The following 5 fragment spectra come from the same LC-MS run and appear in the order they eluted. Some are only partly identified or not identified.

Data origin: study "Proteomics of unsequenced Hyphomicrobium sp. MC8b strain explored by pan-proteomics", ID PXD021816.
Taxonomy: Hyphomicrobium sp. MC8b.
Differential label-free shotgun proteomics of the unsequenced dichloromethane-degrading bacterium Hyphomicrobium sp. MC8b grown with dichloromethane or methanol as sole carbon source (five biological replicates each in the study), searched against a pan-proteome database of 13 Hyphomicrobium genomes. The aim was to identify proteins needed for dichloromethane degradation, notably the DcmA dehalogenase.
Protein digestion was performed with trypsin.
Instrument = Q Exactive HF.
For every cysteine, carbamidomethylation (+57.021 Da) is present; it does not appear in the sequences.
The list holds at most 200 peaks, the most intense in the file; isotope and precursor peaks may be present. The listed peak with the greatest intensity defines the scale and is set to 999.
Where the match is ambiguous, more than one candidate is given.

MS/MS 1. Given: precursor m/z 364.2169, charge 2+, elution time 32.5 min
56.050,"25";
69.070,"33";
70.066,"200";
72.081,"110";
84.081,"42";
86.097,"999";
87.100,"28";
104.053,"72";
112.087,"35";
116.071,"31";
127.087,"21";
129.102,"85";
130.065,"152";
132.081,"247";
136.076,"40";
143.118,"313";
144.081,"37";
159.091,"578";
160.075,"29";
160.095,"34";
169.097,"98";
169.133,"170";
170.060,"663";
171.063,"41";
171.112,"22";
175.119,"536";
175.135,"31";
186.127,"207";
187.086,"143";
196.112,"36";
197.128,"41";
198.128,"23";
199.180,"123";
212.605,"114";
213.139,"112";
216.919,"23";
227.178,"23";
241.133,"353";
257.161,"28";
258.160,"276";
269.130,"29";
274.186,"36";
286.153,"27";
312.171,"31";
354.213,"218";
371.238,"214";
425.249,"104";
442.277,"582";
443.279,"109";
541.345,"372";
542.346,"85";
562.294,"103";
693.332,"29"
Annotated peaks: nothing assigned
Assignment: no peptide assigned
Observed mass: 726.419 Da

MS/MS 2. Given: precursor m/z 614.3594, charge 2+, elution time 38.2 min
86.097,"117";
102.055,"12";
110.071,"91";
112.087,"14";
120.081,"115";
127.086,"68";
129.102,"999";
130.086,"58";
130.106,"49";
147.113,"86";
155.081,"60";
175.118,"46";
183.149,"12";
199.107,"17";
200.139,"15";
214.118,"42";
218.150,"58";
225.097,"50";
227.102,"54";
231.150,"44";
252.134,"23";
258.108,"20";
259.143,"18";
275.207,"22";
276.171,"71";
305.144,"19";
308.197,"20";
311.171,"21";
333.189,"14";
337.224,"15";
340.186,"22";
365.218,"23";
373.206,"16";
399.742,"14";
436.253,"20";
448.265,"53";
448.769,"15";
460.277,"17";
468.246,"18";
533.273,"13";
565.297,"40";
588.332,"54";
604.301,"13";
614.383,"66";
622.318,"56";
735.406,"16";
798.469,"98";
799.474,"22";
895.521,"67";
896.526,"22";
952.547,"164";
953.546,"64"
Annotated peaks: 147.113: y1 | 218.150: y2 | 460.277: y4 | 588.332: y6 | 798.469: y8 | 399.742: y8++ | 895.521: y9 | 448.265: y9++ | 952.547: y10 | 276.171: b2 | 333.189: b3 | 129.102: y1-H2O | 130.086: y1-NH3 | 200.139: y2-H2O | 259.143: b2-NH3 | 252.134: internal-GPP | 258.108: internal-GAE | 308.197: internal-PPI | 365.218: internal-GPPI | 436.253: internal-PPIGA | 468.246: internal-PIGAE | 565.297: internal-PPIGAE | 86.097: imm(L/I) | 102.055: imm(E) | 120.081: imm(F) | 130.106: y1-H2O isotope | 448.769: y9++ isotope | 799.474: y8 isotope | 896.526: y9 isotope | 953.546: y10 isotope
Assignment: FKGPPIGAEIAK
Match probability: 0.99
Other contenders: none close
Molecular formula: C58H94N14O15
Bonds covered: 7 of 11
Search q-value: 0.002
From protein: Amino acid transporter (SAMN04488557_2707, A0A1I7NQ30)
Observed mass: 1226.704 Da

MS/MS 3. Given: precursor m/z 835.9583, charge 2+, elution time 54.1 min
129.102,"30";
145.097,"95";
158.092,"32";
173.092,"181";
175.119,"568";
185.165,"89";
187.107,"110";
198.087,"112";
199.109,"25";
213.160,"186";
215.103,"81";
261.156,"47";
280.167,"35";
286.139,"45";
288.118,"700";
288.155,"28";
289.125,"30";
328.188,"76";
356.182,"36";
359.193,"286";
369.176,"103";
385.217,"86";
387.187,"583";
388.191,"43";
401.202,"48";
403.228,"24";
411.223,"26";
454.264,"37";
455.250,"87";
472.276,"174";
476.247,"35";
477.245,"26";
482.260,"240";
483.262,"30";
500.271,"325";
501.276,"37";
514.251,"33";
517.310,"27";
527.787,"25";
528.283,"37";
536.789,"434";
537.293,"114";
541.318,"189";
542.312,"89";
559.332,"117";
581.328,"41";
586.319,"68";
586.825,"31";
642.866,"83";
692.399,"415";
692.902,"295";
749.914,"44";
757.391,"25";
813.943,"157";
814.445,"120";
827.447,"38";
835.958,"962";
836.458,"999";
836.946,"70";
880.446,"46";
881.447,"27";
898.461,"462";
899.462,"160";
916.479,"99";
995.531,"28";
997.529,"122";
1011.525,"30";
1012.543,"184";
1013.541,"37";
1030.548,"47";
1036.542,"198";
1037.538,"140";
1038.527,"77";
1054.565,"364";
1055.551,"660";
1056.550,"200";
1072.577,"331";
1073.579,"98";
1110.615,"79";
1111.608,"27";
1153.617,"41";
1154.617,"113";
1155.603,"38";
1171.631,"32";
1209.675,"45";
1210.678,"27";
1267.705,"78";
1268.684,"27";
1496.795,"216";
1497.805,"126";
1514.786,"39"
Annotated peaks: 175.119: y1 | 403.228: y3 | 559.332: y4 | 1072.577: y9 | 536.789: y9++ | 1171.631: y10 | 586.319: y10++ | 642.866: y11++ | 692.399: y12++ | 749.914: y13++ | 173.092: b2 | 288.118: b3 | 387.187: b4 | 500.271: b5 | 1268.684: b12 | 1496.795: b14 | 158.092: y1-NH3 | 385.217: y3-H2O | 541.318: y4-H2O | 757.391: y6-H2O | 1054.565: y9-H2O | 1055.551: y9-NH3 | 527.787: y9-H2O++ | 1154.617: y10-NH3 | 1267.705: y11-NH3 | 369.176: b4-H2O | 482.260: b5-H2O | 581.328: b6-H2O | 145.097: a2 | 359.193: a4 | 472.276: a5 | 827.447: precursor-NH3++ | 835.958: precursor++ | 185.165: internal-VL-CO | 187.107: internal-DV-CO | 199.109: internal-PT | 213.160: internal-VL | 215.103: internal-DV | 286.139: internal-ADV | 328.188: internal-DVL | 514.251: internal-PTVTD | 388.191: b4 isotope | 483.262: b5-H2O isotope | 501.276: b5 isotope | 537.293: y9++ isotope | 586.825: y10++ isotope | 692.902: y12++ isotope | 836.458: precursor++ isotope | 1056.550: y9-NH3 isotope | 1073.579: y9 isotope | 1497.805: b14 isotope
Assignment: TADVLVPTVTDRIDR
Match probability: 0.99
Other contenders: none close
Molecular formula: C71H123N21O25
Bonds covered: 8 of 14
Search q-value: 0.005
From protein: Glyoxylate reductase (SAMN04488557_3435, A0A1I7NTP1)
Observed mass: 1669.902 Da

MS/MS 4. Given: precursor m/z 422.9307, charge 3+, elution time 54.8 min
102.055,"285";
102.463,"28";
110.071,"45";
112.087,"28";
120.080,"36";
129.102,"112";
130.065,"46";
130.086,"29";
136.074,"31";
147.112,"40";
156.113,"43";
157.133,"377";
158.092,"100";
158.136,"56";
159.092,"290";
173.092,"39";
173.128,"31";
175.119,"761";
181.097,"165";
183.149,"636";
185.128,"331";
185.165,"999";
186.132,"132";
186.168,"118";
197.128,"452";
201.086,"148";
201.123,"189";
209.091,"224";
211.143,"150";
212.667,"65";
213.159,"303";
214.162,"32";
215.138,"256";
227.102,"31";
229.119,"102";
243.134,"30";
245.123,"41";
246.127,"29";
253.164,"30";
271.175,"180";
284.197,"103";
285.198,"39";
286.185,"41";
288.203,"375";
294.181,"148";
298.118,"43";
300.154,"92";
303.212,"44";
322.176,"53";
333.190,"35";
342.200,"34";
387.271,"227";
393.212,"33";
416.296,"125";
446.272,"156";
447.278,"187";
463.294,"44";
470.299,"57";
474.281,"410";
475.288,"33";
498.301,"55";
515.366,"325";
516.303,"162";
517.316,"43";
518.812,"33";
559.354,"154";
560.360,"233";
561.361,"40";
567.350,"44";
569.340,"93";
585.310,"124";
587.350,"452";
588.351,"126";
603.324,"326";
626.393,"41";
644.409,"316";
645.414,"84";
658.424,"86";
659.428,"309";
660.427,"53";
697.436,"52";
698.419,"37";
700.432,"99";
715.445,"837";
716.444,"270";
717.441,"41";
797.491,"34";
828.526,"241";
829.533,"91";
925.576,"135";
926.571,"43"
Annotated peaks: 147.112: y1 | 303.212: y2 | 416.296: y3 | 515.366: y4 | 644.409: y5 | 715.445: y6 | 828.526: y7 | 925.576: y8 | 463.294: y8++ | 213.159: b2 | 342.200: b3 | 129.102: y1-H2O | 130.086: y1-NH3 | 286.185: y2-NH3 | 626.393: y5-H2O | 697.436: y6-H2O | 698.419: y6-NH3 | 518.812: y9-H2O++ | 185.165: a2 | 300.154: internal-AEV | 498.301: internal-EVLR | 102.055: imm(E) | 112.087: imm(R-NH3) | 186.168: a2 isotope | 214.162: b2 isotope | 645.414: y5 isotope | 716.444: y6 isotope | 717.441: y6 2nd isotope | 829.533: y7 isotope | 926.571: y8 isotope
Assignment: LVEPIAEVLRK
Match probability: 0.99
Other contenders: none close
Molecular formula: C58H103N15O16
Bonds covered: 9 of 10
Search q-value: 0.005
From protein: Anthranilate phosphoribosyltransferase (trpD, A0A1I7NWD1)
Observed mass: 1265.770 Da
Apparently also in the isolation window: ALVLALSR [z=2] - 175.119: y1 | 185.128: b2 | 284.197: b3 | 446.272: y4 | 559.354: y5 | 658.424: y6

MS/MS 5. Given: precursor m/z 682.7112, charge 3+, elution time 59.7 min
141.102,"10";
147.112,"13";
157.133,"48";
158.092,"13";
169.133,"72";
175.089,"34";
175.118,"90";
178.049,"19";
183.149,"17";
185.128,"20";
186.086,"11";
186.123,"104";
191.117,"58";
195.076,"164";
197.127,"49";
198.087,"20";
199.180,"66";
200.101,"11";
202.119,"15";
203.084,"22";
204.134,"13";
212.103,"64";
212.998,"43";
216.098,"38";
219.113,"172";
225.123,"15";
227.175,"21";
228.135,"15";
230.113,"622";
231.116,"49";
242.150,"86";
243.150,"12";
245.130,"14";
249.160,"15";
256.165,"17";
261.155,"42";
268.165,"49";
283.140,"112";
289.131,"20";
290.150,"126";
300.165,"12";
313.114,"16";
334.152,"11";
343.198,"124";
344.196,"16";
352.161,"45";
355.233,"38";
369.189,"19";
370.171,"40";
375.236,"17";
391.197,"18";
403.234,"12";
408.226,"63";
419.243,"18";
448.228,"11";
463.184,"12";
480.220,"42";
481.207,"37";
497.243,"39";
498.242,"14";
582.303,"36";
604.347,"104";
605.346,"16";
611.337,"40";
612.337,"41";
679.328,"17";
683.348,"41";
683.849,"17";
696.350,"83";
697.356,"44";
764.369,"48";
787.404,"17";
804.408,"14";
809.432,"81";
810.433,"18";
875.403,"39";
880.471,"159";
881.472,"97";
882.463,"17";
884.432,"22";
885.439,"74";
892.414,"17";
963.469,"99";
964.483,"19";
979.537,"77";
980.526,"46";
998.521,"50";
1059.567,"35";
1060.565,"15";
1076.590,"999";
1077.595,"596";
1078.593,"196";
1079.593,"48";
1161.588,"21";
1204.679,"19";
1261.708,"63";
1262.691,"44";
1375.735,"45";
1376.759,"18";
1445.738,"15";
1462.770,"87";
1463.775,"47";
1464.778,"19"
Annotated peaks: 175.118: y1 | 419.243: y3 | 582.303: y4 | 696.350: y5 | 809.432: y6 | 880.471: y7 | 979.537: y8 | 1076.590: y9 | 1204.679: y10 | 1261.708: y11 | 1375.735: y12 | 1462.770: y13 | 230.113: b2 | 343.198: b3 | 158.092: y1-NH3 | 289.131: y2-NH3 | 283.140: y4-NH3++ | 679.328: y5-NH3 | 1059.567: y9-NH3 | 787.404: y14-NH3++ | 212.103: b2-H2O | 202.119: a2 | 157.133: internal-AI-CO | 169.133: internal-PV-CO | 185.128: internal-AI | 186.123: internal-GK | 197.127: internal-PV | 198.087: internal-QS-H2O | 199.180: internal-II-CO | 216.098: internal-QS | 227.175: internal-II | 228.135: internal-IN | 242.150: internal-QI | 245.130: internal-LM | 268.165: internal-PVA | 300.165: internal-NGK | 355.233: internal-QII | 391.197: internal-INY | 231.116: b2 isotope | 697.356: y5 isotope | 810.433: y6 isotope | 881.472: y7 isotope | 1060.565: y9-NH3 isotope | 1077.595: y9 isotope | 1078.593: y9 2nd isotope | 1079.593: y9 3rd isotope | 1463.775: y13 isotope | 1464.778: y13 2nd isotope
Assignment: TQIIQSNGKPVAINYLMR
Match probability: 0.99
Other contenders: none close
Molecular formula: C90H152N26O26S
Bonds covered: 14 of 17
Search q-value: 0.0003
Observed mass: 2045.112 Da